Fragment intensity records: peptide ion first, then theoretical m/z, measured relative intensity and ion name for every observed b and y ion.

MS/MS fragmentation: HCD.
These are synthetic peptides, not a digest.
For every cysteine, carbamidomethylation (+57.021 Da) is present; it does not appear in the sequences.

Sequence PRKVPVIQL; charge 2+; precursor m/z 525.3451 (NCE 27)
132.102 ... 61 [y1]
254.161 ... 21 [b2]
260.160 ... 382 [y2]
289.692 ... 18 [b5^2+]
339.227 ... 134 [b6^2+]
373.245 ... 105 [y3]
395.769 ... 332 [b7^2+]
459.798 ... 755 [b8^2+]
481.325 ... 223 [b4]
569.366 ... 137 [y5]
578.377 ... 21 [b5]
677.446 ... 451 [b6]
790.530 ... 999 [b7]
918.588 ... 62 [b8]

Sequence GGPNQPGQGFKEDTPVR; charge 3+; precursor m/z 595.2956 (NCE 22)
115.050 ... 6 [b2]
175.119 ... 6 [y1]
212.103 ... 49 [b3]
326.146 ... 69 [b4]
371.240 ... 12 [y3]
422.730 ... 17 [y7^2+]
454.204 ... 146 [b5]
472.288 ... 35 [y4]
496.264 ... 10 [y8^2+]
524.775 ... 45 [y9^2+]
551.257 ... 10 [b6]
587.315 ... 30 [y5]
588.804 ... 11 [y10^2+]
599.286 ... 6 [b12^2+]
617.315 ... 38 [y11^2+]
656.799 ... 21 [b13^2+]
665.841 ... 999 [y12^2+]
707.323 ... 6 [b14^2+]
716.357 ... 17 [y6]
729.870 ... 95 [y13^2+]
736.337 ... 11 [b8]
786.892 ... 83 [y14^2+]
793.359 ... 8 [b9]
835.418 ... 28 [y15^2+]
940.427 ... 6 [b10]

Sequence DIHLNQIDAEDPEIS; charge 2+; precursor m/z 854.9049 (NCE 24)
106.050 ... 8 [y1]
219.134 ... 286 [y2]
229.118 ... 19 [b2]
348.177 ... 17 [y3]
366.177 ... 61 [b3]
445.229 ... 775 [y4]
479.261 ... 71 [b4]
510.759 ... 28 [b9^2+]
560.256 ... 224 [y5]
575.280 ... 34 [b10^2+]
593.304 ... 73 [b5]
632.794 ... 164 [b11^2+]
681.320 ... 297 [b12^2+]
689.299 ... 72 [y6]
721.363 ... 195 [b6]
745.842 ... 845 [b13^2+]
760.336 ... 36 [y7]
802.384 ... 506 [b14^2+]
834.447 ... 387 [b7]
875.363 ... 46 [y8]
949.474 ... 208 [b8]
1020.511 ... 184 [b9]
1149.553 ... 546 [b10]
1264.580 ... 999 [b11]
1490.676 ... 241 [b13]